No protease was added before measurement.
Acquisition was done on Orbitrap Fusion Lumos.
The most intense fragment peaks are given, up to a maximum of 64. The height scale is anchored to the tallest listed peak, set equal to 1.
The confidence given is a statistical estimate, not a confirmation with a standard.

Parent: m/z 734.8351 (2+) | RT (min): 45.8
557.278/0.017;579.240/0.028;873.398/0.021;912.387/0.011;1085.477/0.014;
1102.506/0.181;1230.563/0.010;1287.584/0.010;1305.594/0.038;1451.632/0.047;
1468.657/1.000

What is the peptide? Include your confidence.
RERDWFPDQGY (confidence 0.99)

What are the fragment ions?
p at 1468.657, b8 at 1102.506, y5 at 579.240, b6-NH3 at 873.398, b4 at 557.278, b8-NH3 at 1085.477, y7 at 912.387, b9 at 1230.563, b10 at 1287.584

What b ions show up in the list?
b4, b8, b9 and b10.

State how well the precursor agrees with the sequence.
Taking 734.8338 as the calculated m/z, the error equals +1.7 ppm.